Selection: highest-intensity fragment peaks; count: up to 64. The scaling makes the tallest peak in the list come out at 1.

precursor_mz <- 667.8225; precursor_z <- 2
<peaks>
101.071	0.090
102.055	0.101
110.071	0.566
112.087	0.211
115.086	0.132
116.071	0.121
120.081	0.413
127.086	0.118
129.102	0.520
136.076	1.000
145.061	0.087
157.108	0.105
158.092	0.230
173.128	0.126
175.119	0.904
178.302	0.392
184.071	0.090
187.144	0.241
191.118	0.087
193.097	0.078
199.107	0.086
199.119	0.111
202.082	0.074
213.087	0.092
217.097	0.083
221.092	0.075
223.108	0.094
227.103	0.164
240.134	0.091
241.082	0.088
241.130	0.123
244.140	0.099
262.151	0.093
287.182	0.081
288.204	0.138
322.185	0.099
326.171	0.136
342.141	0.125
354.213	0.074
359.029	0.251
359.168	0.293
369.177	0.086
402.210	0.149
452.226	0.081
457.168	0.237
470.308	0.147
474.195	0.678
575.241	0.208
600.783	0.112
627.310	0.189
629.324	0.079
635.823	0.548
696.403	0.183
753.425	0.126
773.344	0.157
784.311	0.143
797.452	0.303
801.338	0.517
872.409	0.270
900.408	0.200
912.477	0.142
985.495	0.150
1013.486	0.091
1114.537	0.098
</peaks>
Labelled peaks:
mz,ion
175.119,y1
244.140,b2
359.168,b3
474.195,b4
575.241,b5
801.338,b7
900.408,b8
1013.486,b9
157.108,y1-H2O
158.092,y1-NH3
470.308,y4-CH4SO
696.403,y6-CH4SO
797.452,y7-CH4SO
912.477,y8-CH4SO
1114.537,y10-CH4SO
342.141,b3-NH3
457.168,b4-NH3
784.311,b7-NH3
773.344,a7
872.409,a8
985.495,a9
635.823,parent-CH4SO(2+)
326.171,PEV internal
102.055,immonium E
112.087,immonium R-NH3
Peptide matches:
1. RSDDTPEVLM(+15.99)R 0.99
Modified residues: oxidation on M10 | Share of listed intensity explained: 48% | Cleavages seen: 8 of 10 | Measured neutral mass: 1333.630 Da

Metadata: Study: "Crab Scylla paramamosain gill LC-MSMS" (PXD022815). Source species: Scylla paramamosain. The digestion used trypsin. Which instrument and fragmentation? Orbitrap Fusion Lumos and HCD.